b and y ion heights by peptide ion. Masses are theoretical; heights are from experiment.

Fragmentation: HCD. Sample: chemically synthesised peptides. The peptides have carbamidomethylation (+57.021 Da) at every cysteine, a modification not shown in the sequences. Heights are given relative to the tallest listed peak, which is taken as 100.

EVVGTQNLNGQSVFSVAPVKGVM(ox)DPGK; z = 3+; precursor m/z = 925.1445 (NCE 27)
147.113 8 <y1> | 229.118 8 <b2> |
301.187 100 <y3> | 486.256 10 <b5> |
522.281 21 <y10^2> | 557.800 8 <y11^2> |
614.314 15 <b6> | 650.850 10 <y13^2> |
719.339 19 <y7> | 724.384 20 <y14^2> |
728.357 8 <b7> | 817.435 19 <y16^2> |
841.441 18 <b8> | 909.975 41 <y18^2> |
966.996 60 <y19^2> | 1023.538 34 <y20^2> |
1043.555 50 <y10> | 1080.560 54 <y21^2> |
1114.593 23 <y11> | 1144.589 18 <y22^2> |
1213.661 10 <y12> | 1223.623 24 <y24^2> |
1447.761 15 <y14>

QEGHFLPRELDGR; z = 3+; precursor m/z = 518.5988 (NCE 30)
175.119 12 <y1> | 232.140 100 <y2> |
258.108 4 <b2> | 315.130 2 <b3> |
347.167 2 <y3> | 421.728 30 <y7^2> |
460.251 4 <y4> | 478.270 36 <y8^2> |
551.804 66 <y9^2> | 589.294 5 <y5> |
620.333 12 <y10^2> | 648.844 71 <y11^2> |
661.828 8 <b11^2> | 690.339 5 <b12^2> |
712.341 6 <b6> | 713.365 13 <y12^2>

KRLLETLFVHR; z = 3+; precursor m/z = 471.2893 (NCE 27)
175.119 33 <y1> | 206.127 4 <y3^2> |
279.661 19 <y4^2> | 312.178 22 <y2> |
320.711 6 <b5^2> | 336.203 6 <y5^2> |
371.235 14 <b6^2> | 386.727 4 <y6^2> |
411.246 45 <y3> | 427.777 15 <b7^2> |
501.311 7 <b8^2> | 511.371 3 <b4> |
558.315 100 <y4> | 619.374 5 <b10^2> |
640.414 20 <b5> | 671.399 17 <y5> |
741.462 19 <b6> | 772.446 9 <y6> |
854.546 17 <b7> | 1001.614 5 <b8> |
1100.683 3 <b9>

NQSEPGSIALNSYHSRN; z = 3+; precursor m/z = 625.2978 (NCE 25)
133.061 4 <y1> | 243.109 33 <b2> |
289.162 1 <y2> | 330.141 5 <b3> |
376.194 3 <y3> | 382.178 1 <y6^2> |
439.199 1 <y7^2> | 459.183 5 <b4> |
495.741 2 <y8^2> | 513.253 3 <y4> |
531.260 4 <y9^2> | 587.802 2 <y10^2> |
631.318 2 <y11^2> | 659.829 3 <y12^2> |
676.316 1 <y5> | 708.355 100 <y13^2> |
763.348 3 <y6> | 772.876 10 <y14^2> |
816.392 44 <y15^2> | 877.391 5 <y7> |
884.411 1 <b9> | 990.475 4 <y8> |
1061.512 4 <y9> | 1174.596 1 <y10> |
1415.703 1 <y13>

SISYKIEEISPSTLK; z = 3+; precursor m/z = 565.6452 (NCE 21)
147.113 1 <y1> | 201.123 16 <b2> |
273.168 1 <y5^2> | 288.155 1 <b3> |
316.684 2 <y6^2> | 373.226 1 <y7^2> |
437.748 1 <y8^2> | 448.277 1 <y4> |
475.745 2 <b8^2> | 532.287 1 <b9^2> |
545.329 6 <y5> | 575.803 2 <b10^2> |
622.858 2 <y11^2> | 632.361 9 <y6> |
692.398 1 <b6> | 704.390 5 <y12^2> |
745.445 2 <y7> | 747.906 100 <y13^2> |
821.440 1 <b7> | 874.488 1 <y8> |
950.483 5 <b8> | 1003.531 1 <y9> |
1063.567 1 <b9> | 1116.615 1 <y10>

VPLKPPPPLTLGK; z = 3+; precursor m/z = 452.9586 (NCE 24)
147.113 2 <y1> | 197.128 30 <b2> |
204.134 1 <y2> | 310.213 1 <b3> |
316.710 1 <b6^2> | 317.218 1 <y3> |
411.758 9 <y8^2> | 418.266 1 <y4> |
580.874 100 <y11^2> | 628.403 3 <y6> |
629.400 1 <y12^2> | 725.456 5 <y7> |
822.508 38 <y8>

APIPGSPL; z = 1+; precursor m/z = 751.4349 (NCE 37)
132.102 1 <y1> | 169.097 25 <b2> |
229.155 100 <y2> | 282.181 5 <b3> |
316.187 15 <y3> | 373.208 2 <y4> |
379.234 1 <b4> | 436.255 1 <b5> |
470.261 25 <y5> | 523.287 1 <b6> |
583.345 1 <y6> | 680.398 1 <y7>

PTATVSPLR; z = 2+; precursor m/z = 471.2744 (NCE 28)
175.119 7 <y1> | 199.108 59 <b2> |
270.145 19 <b3> | 286.182 1 <y5^2> |
336.706 1 <y6^2> | 371.193 16 <b4> |
385.256 12 <y3> | 422.748 2 <y8^2> |
470.261 7 <b5> | 472.288 54 <y4> |
557.293 2 <b6> | 571.356 33 <y5> |
672.404 48 <y6> | 743.441 100 <y7> |
767.430 1 <b8> | 844.489 57 <y8>

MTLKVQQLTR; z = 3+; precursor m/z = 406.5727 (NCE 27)
175.119 65 <y1> | 233.095 11 <b2> |
276.167 12 <y2> | 389.251 13 <y3> |
436.769 77 <y7^2> | 474.274 7 <b4> |
493.311 73 <y8^2> | 517.309 25 <y4> |
522.299 3 <b9^2> | 543.835 100 <y9^2> |
645.368 51 <y5> | 744.436 79 <y6> |
872.531 25 <y7>

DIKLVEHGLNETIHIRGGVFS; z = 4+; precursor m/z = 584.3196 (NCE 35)
106.050 100 <y1> | 229.118 36 <b2> |
253.118 54 <y2> | 352.187 2 <y3> |
357.213 8 <b3> | 418.237 40 <b7^2> |
436.741 37 <y8^2> | 446.748 14 <b8^2> |
450.574 2 <b12^3> | 470.297 30 <b4> |
488.268 3 <b13^3> | 493.283 6 <y9^2> |
503.290 8 <b9^2> | 533.954 4 <b14^3> |
543.806 6 <y10^2> | 546.290 14 <y15^3> |
560.311 12 <b10^2> | 569.366 7 <b5> |
589.304 5 <y16^3> | 608.328 5 <y11^2> |
622.327 27 <y17^3> | 622.331 27 <y6> |
623.683 13 <b16^3> | 624.833 15 <b11^2> |
660.022 25 <y18^3> | 661.697 44 <b18^3> |
665.349 9 <y12^2> | 675.357 13 <b12^2> |
694.720 47 <b19^3> | 698.408 16 <b6> |
702.720 39 <y19^3> | 721.891 5 <y13^2> |
731.899 4 <b13^2> | 735.415 33 <y7> |
740.415 4 <y20^3> | 743.743 6 <b20^3> |
750.402 26 <y14^2> | 800.428 5 <b14^2> |
818.931 11 <y15^2> | 835.467 5 <b7> |
872.474 27 <y8> | 883.453 5 <y16^2> |
892.489 3 <b8> | 932.987 4 <y17^2> |
985.558 4 <y9> | 989.529 3 <y18^2> |
992.042 8 <b18^2> | 1041.576 7 <b19^2>

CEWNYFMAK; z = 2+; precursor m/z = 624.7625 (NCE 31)
147.113 72 <y1> | 218.150 72 <y2> |
290.081 93 <b2> | 349.190 29 <y3> |
496.259 26 <y4> | 659.322 25 <y5> |
773.365 26 <y6> | 959.444 100 <y7>

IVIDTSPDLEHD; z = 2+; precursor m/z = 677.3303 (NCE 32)
134.045 2 <y1> | 213.160 100 <b2> |
271.104 43 <y2> | 326.244 4 <b3> |
363.159 5 <y6^2> | 400.146 18 <y3> |
441.271 4 <b4> | 513.230 15 <y4> |
542.318 2 <b5> | 628.257 5 <y5> |
725.310 66 <y6> | 812.342 24 <y7> |
913.390 39 <y8> | 1028.417 57 <y9> |
1141.501 74 <y10> | 1240.569 7 <y11>

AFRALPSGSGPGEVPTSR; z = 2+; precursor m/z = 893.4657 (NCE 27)
175.119 22 <y1> | 375.214 13 <b3> |
446.251 7 <b4> | 460.251 24 <y4> |
559.320 61 <y5> | 614.302 11 <y13^2> |
614.309 11 <b13^2> | 899.458 8 <y9> |
944.495 4 <b10> | 1043.512 9 <y11> |
1227.596 100 <y13> | 1227.612 100 <b13> |
1326.680 25 <b14> | 1340.680 4 <y14> |
1411.718 16 <y15> | 1524.781 4 <b16> |
1611.812 7 <b17>